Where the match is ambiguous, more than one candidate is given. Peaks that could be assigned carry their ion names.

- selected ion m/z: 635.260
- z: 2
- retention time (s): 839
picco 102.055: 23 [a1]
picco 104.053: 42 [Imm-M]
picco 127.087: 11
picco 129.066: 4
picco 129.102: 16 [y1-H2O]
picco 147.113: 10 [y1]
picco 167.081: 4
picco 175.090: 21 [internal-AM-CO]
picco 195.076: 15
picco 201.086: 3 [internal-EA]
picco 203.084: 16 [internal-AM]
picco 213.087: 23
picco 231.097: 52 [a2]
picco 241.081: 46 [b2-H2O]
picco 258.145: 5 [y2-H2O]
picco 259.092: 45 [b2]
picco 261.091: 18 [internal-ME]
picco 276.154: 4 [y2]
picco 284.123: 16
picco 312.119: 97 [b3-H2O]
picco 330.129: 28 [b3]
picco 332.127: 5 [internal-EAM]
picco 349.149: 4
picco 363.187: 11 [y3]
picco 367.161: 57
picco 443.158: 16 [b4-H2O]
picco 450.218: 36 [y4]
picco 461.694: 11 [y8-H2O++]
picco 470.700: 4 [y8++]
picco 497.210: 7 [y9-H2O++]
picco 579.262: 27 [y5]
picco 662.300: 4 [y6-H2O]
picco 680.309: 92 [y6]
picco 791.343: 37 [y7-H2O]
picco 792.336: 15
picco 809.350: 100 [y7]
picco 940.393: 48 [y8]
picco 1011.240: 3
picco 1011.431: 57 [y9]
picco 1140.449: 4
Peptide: EEAMETESSEK, firm
PTMs: none | Formula: C49H80N12O25S | Calculated mass: 1268.5078 Da | Cleavages seen: 9 of 10 | Protein: E3 ubiquitin-protein ligase RNF213 (RNF213, Q63HN8) | Species: Homo sapiens

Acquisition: Biological source: Homo sapiens. Sample details: material: peripheral blood mononuclear cell nuclear extract; treatment: none (nuclear proteome); extract: nuclear extract, FASP digest; method: label-free, SAX fractionation; fraction: SAX pH 4. Fragmentation was carried out by HCD.